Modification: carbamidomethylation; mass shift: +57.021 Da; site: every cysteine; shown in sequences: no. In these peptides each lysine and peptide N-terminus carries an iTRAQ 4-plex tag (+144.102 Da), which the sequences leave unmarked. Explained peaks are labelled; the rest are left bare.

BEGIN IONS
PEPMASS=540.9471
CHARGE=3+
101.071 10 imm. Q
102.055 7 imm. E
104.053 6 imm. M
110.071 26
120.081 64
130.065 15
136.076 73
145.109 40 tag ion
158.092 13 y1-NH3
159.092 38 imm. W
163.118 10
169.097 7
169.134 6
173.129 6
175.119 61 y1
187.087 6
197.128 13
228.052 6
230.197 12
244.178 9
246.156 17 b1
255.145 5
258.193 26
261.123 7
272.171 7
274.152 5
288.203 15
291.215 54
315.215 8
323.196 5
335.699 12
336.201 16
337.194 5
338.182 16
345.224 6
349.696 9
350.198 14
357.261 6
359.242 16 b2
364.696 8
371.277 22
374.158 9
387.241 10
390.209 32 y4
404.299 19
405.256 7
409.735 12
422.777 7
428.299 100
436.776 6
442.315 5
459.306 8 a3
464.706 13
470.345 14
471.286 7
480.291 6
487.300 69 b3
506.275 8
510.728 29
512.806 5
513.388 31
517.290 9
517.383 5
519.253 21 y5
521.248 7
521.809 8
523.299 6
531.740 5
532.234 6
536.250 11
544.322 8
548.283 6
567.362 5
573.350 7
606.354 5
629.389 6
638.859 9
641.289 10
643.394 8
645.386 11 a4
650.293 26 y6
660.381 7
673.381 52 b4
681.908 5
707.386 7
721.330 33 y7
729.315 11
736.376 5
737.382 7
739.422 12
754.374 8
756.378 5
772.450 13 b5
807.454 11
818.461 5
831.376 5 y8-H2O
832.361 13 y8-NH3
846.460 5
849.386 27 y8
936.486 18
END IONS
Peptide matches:
1. TIQWVQAMEGSAR (prob. 0.99)
Calculated mass: 1619.8212 Da
Explained intensity: 34%
Backbone bonds with an ion: 10 of 12
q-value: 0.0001

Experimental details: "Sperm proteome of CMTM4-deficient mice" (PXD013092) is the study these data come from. Biological source: Mus musculus. Conditions of this sample: material: sperm; itraq mix: Cmtm4 knockout and wild type. Protease: trypsin. MS used: Q Exactive.